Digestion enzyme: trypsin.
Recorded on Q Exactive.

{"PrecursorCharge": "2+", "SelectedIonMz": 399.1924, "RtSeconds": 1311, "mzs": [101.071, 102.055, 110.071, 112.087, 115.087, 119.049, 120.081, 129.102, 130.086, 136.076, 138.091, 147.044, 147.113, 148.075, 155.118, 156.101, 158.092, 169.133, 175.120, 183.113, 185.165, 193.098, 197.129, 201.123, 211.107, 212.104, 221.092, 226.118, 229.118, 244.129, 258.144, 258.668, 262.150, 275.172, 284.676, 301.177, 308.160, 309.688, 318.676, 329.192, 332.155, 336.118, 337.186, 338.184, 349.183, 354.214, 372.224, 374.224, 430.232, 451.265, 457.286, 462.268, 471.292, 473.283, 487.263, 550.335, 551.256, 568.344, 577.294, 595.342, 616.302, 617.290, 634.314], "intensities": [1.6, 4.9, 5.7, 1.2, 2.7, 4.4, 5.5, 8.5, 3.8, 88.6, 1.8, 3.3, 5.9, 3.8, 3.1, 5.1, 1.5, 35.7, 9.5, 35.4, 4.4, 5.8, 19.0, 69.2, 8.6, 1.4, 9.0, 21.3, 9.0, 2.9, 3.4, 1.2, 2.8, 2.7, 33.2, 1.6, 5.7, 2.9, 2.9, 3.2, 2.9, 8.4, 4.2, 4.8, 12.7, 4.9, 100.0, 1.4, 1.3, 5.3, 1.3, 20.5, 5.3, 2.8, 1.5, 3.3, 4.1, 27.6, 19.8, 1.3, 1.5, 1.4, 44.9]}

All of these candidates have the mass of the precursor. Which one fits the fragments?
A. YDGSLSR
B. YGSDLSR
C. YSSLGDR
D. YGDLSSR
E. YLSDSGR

Selected: D, YGDLSSR. Matched b and y fragment ions: 5 for A, 5 for B, 2 for C, 8 for D and 2 for E.

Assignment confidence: 99%
Peak labels: immonium R-NH3 112.087; immonium Y 136.076; y1-NH3 158.092; y1 175.120; a2 193.098; b2 221.092; y2 262.150; y3-NH3 332.155; b3 336.118; y3 349.183; y4 462.268; y5 577.294; y6-H2O 616.302; y6-NH3 617.290; y6 634.314